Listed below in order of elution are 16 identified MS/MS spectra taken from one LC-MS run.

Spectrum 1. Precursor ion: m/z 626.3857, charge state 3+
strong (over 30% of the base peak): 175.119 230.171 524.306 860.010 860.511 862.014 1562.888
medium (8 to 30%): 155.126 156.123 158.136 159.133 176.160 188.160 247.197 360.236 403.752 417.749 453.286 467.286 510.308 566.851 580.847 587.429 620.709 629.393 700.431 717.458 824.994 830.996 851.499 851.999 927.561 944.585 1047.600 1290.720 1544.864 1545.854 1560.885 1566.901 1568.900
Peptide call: (+229.16)-K(+229.16)C(+57.02)SVNLANK(+229.16)R, firm
Formula: C72[13C]12H148N21[15N]3O21S; Monoisotopic mass: 1876.1285 Da; Bond coverage: 6 of 9; Measured neutral mass: 1876.135 Da
Assigned peaks: 230.171 tag ion, 175.119 y(1), 524.306 b(5)++, 620.709 precursor-NH3+++, 417.749 b(3)++, 1047.600 b(5), 587.429 b(1), 700.431 y(4)-NH3, 944.585 y(6), 1290.720 y(9), 717.458 y(4), 580.847 b(6)++, 629.393 y(3)-NH3, 467.286 b(4)++, 927.561 y(6)-NH3

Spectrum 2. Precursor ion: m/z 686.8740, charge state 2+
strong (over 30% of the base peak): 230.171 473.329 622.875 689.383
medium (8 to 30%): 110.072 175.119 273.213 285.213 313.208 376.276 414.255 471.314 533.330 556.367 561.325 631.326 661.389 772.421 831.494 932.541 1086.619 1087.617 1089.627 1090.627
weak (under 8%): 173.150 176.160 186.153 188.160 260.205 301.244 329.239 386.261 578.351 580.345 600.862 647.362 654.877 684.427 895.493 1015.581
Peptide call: (+229.16)-M(+15.99)TFQM(+15.99)PK(+229.16), good
Formula: C55[13C]8H103N11[15N]2O16S2; Monoisotopic mass: 1371.7296 Da; Bond coverage: 3 of 6; Measured neutral mass: 1371.733 Da
Assigned peaks: 230.171 tag ion, 473.329 y(2), 689.383 b(4)-CH4SO, 556.367 y(3)-CH4SO, 376.276 y(1), 831.494 y(5)-CH4SO, 561.325 b(3)-CH4SO, 414.255 b(2)-CH4SO, 932.541 y(6)-CH4SO, 684.427 y(4)-CH4SO, 654.877 precursor-CH4SO++, 895.493 y(5)

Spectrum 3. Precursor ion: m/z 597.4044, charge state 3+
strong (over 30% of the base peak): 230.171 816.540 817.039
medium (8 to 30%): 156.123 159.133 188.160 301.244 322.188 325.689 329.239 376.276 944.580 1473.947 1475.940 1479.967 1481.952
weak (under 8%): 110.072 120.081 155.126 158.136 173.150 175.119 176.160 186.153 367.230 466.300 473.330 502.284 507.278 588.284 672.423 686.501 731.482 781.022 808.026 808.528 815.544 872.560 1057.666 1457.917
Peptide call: (+229.16)-VK(+229.16)EEIK(+229.16)K(+229.16), good
Formula: C71[13C]16H152N14[15N]4O20; Monoisotopic mass: 1789.1848 Da; Bond coverage: 6 of 6; Measured neutral mass: 1789.191 Da
Assigned peaks: 230.171 tag ion, 376.276 y(1), 329.239 b(1), 301.244 a(1), 944.580 b(4), 686.501 b(2), 815.544 b(3), 731.482 y(6)++, 1057.666 b(5)

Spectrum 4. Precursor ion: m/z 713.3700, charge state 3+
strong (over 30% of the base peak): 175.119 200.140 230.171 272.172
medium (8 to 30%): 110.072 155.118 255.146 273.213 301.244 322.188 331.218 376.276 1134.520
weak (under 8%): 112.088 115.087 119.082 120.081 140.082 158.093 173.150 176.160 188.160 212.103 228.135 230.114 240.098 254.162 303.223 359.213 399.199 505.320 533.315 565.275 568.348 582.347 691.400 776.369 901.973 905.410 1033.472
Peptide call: (+229.16)-TTTWSK(+229.16)PTM(+15.99)QDDPR, good
Formula: C86[13C]8H150N22[15N]2O30S; Monoisotopic mass: 2137.0879 Da; Bond coverage: 5 of 13; Measured neutral mass: 2137.088 Da
Assigned peaks: 272.172 y(2), 230.171 tag ion, 175.119 y(1), 331.218 b(1), 255.146 y(2)-NH3, 303.223 a(1), 158.093 y(1)-NH3, 582.347 b(6)++, 112.088 immonium R-NH3, 533.315 b(3), 254.162 y(2)-H2O, 505.320 a(3)

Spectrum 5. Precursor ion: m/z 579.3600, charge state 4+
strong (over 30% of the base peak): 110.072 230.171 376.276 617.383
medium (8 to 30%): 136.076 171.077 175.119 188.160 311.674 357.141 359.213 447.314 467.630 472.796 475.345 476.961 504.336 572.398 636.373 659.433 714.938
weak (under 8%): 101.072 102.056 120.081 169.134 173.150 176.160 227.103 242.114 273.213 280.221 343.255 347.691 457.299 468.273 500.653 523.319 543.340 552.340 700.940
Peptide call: (+229.16)-K(+229.16)EEK(+229.16)PEVQSPVK(+229.16), good
Formula: C93[13C]16H184N20[15N]4O29; Monoisotopic mass: 2313.4079 Da; Bond coverage: 5 of 11; Measured neutral mass: 2313.411 Da
Assigned peaks: 230.171 tag ion, 376.276 y(1), 572.398 y(3), 476.961 b(6)+++, 659.433 y(4), 475.345 y(2), 714.938 b(6)++, 101.072 immonium Q, 102.056 immonium E

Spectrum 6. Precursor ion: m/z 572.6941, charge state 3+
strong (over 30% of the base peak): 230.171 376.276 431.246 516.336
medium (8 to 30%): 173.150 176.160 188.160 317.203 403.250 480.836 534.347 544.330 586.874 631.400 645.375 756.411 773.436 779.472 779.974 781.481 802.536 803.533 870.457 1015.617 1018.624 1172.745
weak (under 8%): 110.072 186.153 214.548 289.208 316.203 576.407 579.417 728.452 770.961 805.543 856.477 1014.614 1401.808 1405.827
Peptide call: (+229.16)-SNLPDNLK(+229.16)K(+229.16), firm
Formula: C68[13C]12H137N16[15N]3O21; Monoisotopic mass: 1715.0550 Da; Bond coverage: 6 of 8; Measured neutral mass: 1715.060 Da
Assigned peaks: 230.171 tag ion, 431.246 b(2), 376.276 y(1), 516.336 a(3), 480.836 y(4)++, 544.330 b(3), 756.411 b(5), 586.874 y(6)++, 1172.745 y(6), 403.250 a(2), 317.203 b(1), 870.457 b(6), 289.208 a(1)

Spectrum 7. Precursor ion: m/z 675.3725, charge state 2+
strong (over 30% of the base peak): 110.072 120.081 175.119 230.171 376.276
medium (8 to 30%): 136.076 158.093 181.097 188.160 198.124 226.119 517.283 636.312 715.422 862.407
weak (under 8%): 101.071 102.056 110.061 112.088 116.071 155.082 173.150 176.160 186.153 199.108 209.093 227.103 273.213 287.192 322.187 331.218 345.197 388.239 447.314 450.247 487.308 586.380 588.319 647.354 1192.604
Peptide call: (+229.16)-TGVVEVTMER, firm
Formula: C54[13C]4H101N14[15N]O19S; Monoisotopic mass: 1348.7223 Da; Bond coverage: 6 of 9; Measured neutral mass: 1348.730 Da
Assigned peaks: 230.171 tag ion, 175.119 y(1), 715.422 b(5), 158.093 y(1)-NH3, 331.218 b(1), 487.308 b(3), 102.056 immonium E, 586.380 b(4), 112.088 immonium R-NH3, 388.239 b(2)

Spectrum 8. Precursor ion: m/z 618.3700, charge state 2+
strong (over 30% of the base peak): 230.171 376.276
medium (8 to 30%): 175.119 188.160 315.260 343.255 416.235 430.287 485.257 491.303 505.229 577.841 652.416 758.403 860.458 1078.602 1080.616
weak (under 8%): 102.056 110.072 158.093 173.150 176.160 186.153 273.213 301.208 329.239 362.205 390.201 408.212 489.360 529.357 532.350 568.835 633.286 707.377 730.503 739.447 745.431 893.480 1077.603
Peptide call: (+229.16)-LSVTDDK(+229.16), firm
Formula: C48[13C]8H96N10[15N]2O18; Monoisotopic mass: 1234.7175 Da; Bond coverage: 5 of 6; Measured neutral mass: 1234.725 Da
Assigned peaks: 230.171 tag ion, 376.276 y(1), 430.287 b(2), 343.255 b(1), 315.260 a(1), 860.458 b(6), 491.303 y(2), 745.431 b(5), 893.480 y(6), 707.377 y(4), 529.357 b(3)

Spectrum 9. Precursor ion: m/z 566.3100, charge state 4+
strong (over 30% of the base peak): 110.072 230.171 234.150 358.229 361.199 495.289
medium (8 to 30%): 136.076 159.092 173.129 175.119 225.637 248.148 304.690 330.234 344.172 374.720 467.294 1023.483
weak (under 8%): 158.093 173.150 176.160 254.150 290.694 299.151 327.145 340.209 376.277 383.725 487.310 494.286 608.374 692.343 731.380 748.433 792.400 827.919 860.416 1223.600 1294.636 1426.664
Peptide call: (+229.16)-QHLASIYEK(+229.16)EEDWR, good
Formula: C96[13C]8H158N24[15N]2O30; Monoisotopic mass: 2261.1846 Da; Bond coverage: 8 of 13; Measured neutral mass: 2261.211 Da
Assigned peaks: 361.199 y(2), 495.289 b(2), 358.229 b(1), 110.072 immonium H, 230.171 tag ion, 248.148 b(2)++, 467.294 a(2), 175.119 y(1), 330.234 a(1), 304.690 b(3)++, 374.720 b(5)-H2O++, 136.076 immonium Y, 159.092 immonium W, 344.172 y(2)-NH3, 340.209 b(4)++, 731.380 int. K(+229.16)EED, 608.374 b(3), 748.433 b(5)-H2O, 692.343 y(8)++, 383.725 b(5)++, 792.400 y(10)++, 158.093 y(1)-NH3, 827.919 y(11)++, 487.310 int. EK(+229.16)

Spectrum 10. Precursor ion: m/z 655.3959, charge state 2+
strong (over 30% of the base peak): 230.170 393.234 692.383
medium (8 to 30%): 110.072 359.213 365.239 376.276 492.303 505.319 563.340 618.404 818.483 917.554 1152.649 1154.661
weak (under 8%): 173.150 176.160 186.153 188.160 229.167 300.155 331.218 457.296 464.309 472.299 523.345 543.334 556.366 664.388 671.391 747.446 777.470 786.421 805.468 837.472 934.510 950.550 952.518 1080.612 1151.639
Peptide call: (+229.16)-YVAEIEK(+229.16), firm
Formula: C55[13C]8H102N10[15N]2O17; Monoisotopic mass: 1308.7695 Da; Bond coverage: 6 of 6; Measured neutral mass: 1308.777 Da
Assigned peaks: 230.170 tag ion, 393.234 b(1), 692.383 b(4), 376.276 y(1), 365.239 a(1), 492.303 b(2), 818.483 y(5), 563.340 b(3), 505.319 y(2), 618.404 y(3), 917.554 y(6), 805.468 b(5), 664.388 a(4), 464.309 a(2), 747.446 y(4), 934.510 b(6), 300.155 int. VAE, 777.470 a(5)
Probable second peptide in the scan: (+229.16)-EIAQDFK(+229.16) (2+, m/z 654.89): 472.299 b(2), 523.345 y(2), 543.334 b(3), 671.391 b(4), 786.421 b(5), 837.472 y(5), 950.550 y(6)

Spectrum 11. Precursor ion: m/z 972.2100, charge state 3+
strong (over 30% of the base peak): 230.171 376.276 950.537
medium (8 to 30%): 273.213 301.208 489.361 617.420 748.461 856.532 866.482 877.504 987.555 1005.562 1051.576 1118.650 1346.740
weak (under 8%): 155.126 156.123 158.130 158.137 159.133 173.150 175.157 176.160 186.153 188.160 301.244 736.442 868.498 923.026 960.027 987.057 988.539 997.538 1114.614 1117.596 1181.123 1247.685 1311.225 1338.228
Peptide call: (+229.16)-AM(+15.99)K(+229.16)DEEK(+229.16)MELQEMQLK(+229.16) at M+1, good
Formula: C114[13C]16H221N25[15N]4O38S3; Monoisotopic mass: 2912.5833 Da; Bond coverage: 11 of 15; Measured neutral mass: 2913.608 Da (M+1 peak)
Assigned peaks: 230.171 tag ion, 376.276 y(1), 950.537 precursor-CH4SO+++, 489.361 y(2), 856.532 b(4)-CH4SO, 748.461 y(4), 273.213 a(1), 617.420 y(3), 877.504 y(5), 301.208 b(1), 1005.562 y(6), 987.555 y(6)-H2O, 1118.650 y(7), 988.539 y(6)-NH3, 1114.614 b(6)-CH4SO, 997.538 y(12)++, 1247.685 y(8), 868.498 y(10)++

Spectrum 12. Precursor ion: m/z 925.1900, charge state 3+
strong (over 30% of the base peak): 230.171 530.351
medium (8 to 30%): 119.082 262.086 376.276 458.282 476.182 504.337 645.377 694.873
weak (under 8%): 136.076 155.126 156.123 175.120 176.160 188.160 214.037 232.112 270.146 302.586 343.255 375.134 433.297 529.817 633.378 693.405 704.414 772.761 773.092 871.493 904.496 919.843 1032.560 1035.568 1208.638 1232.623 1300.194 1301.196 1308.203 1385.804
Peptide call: (+229.16)-LDK(+229.16)ENVLDRAEQAEAEQK(+229.16), firm
Formula: C110[13C]12H204N29[15N]3O40; Monoisotopic mass: 2772.5226 Da; Bond coverage: 11 of 17; Measured neutral mass: 2772.548 Da
Assigned peaks: 230.171 tag ion, 376.276 y(1), 694.873 y(10)++, 504.337 y(2), 458.282 b(2), 904.496 y(6), 704.414 y(4), 773.092 y(16)+++ 13C, 1385.804 b(8), 343.255 b(1), 1232.623 y(9), 633.378 y(3), 1032.560 y(7), 693.405 b(8)++, 772.761 y(16)+++, 1035.568 b(14)++, 871.493 b(11)++, 529.817 b(5)++

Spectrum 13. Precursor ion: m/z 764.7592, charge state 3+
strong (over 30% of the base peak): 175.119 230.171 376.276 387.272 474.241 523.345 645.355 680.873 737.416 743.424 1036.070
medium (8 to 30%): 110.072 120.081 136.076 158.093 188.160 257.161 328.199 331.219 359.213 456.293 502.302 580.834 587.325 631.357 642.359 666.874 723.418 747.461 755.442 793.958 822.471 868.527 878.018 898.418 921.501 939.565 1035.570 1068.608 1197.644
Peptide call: (+229.16)-EDISK(+229.16)EEALLGM(+15.99)DLVR, firm
Formula: C93[13C]8H172N22[15N]2O33S; Monoisotopic mass: 2291.2448 Da; Bond coverage: 12 of 15; Measured neutral mass: 2291.256 Da
Assigned peaks: 230.171 tag ion, 175.119 y(1), 474.241 b(2), 387.272 y(3), 743.424 precursor-CH4SO+++, 737.416 b(9)++, 680.873 b(8)++, 645.355 b(7)++, 359.213 b(1), 580.834 b(6)++, 939.565 y(9)-CH4SO, 793.958 b(10)++, 822.471 b(11)++, 642.359 y(6)-CH4SO, 587.325 b(3), 755.442 y(7)-CH4SO, 158.093 y(1)-NH3, 331.219 a(1), 502.302 y(4), 1068.608 y(10)-CH4SO, 257.161 y(2)-NH3, 1197.644 y(11)-CH4SO, 868.527 y(8)-CH4SO

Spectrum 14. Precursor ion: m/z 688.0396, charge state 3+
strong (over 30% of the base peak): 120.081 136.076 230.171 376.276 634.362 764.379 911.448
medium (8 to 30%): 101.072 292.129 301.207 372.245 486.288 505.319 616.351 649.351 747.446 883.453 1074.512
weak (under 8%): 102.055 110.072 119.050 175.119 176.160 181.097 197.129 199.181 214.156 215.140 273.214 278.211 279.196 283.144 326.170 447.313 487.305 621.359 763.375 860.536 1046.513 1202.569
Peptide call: (+229.16)-AANYDFYQLLEEK(+229.16), firm
Formula: C90[13C]8H146N18[15N]2O28; Monoisotopic mass: 2061.0825 Da; Bond coverage: 12 of 12; Measured neutral mass: 2061.097 Da
Assigned peaks: 764.379 b(5), 136.076 immonium Y, 120.081 immonium F, 911.448 b(6), 230.171 tag ion, 376.276 y(1), 634.362 y(3), 505.319 y(2), 486.288 b(3), 747.446 y(4), 649.351 b(4), 883.453 a(6), 101.072 immonium Q, 292.129 int. YQ, 372.245 b(2), 1074.512 b(7), 301.207 b(1), 616.351 y(3)-H2O, 860.536 y(5), 1202.569 b(8), 1046.513 a(7), 621.359 a(4), 487.305 y(2)-H2O, 102.055 immonium E, 273.214 a(1)

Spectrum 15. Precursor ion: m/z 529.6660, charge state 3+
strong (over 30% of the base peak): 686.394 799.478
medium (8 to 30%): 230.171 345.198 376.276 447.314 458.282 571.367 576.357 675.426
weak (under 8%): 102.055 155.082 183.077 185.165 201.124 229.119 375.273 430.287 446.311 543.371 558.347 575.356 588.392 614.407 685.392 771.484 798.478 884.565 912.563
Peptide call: (+229.16)-DLLDLLVEAK(+229.16), firm
Formula: C67[13C]8H129N13[15N]2O21; Monoisotopic mass: 1585.9697 Da; Bond coverage: 9 of 9; Measured neutral mass: 1585.976 Da
Assigned peaks: 686.394 b(4), 799.478 b(5), 447.314 y(2), 576.357 y(3), 376.276 y(1), 675.426 y(4), 230.171 tag ion, 458.282 b(2), 345.198 b(1), 571.367 b(3), 912.563 b(6), 558.347 y(3)-H2O, 229.119 int. LD, 771.484 y(5)-NH3, 201.124 int. LD-CO, 430.287 a(2), 102.055 immonium E, 543.371 a(3), 884.565 y(6)-NH3

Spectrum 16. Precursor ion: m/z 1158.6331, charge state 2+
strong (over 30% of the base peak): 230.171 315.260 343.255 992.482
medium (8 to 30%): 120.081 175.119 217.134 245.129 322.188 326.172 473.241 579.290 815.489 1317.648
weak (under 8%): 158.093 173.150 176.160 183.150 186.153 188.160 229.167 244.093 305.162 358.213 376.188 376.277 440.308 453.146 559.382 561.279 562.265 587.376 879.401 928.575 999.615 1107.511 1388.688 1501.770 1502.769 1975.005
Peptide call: (+229.16)-LPFLDIAPLDIGGADQEFR, firm
Formula: C104[13C]4H167N24[15N]O31; Monoisotopic mass: 2315.2364 Da; Bond coverage: 12 of 18; Measured neutral mass: 2315.252 Da
Assigned peaks: 230.171 tag ion, 343.255 b(1), 315.260 a(1), 992.482 y(9), 579.290 y(4), 815.489 b(5), 473.241 int. PFLD, 322.188 y(2), 245.129 int. PF, 217.134 int. PF-CO, 175.119 y(1), 1317.648 y(12), 326.172 int. PLD, 120.081 immonium F, 587.376 b(3), 1502.769 y(14) 13C, 1388.688 y(13), 1501.770 y(14), 999.615 b(7), 928.575 b(6), 358.213 int. PFL, 158.093 y(1)-NH3, 440.308 b(2), 305.162 y(2)-NH3, 879.401 y(8), 559.382 a(3), 561.279 y(4)-H2O, 244.093 int. DQ, 1107.511 y(10), 376.188 int. FLD, 562.265 y(4)-NH3

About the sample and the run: This one is from Mus musculus. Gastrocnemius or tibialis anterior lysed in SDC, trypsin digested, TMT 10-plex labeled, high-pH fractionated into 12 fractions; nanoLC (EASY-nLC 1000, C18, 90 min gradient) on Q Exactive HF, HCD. Sample details: material: skeletal muscle. Cleavage enzyme: trypsin. MS/MS acquired on Q Exactive HF.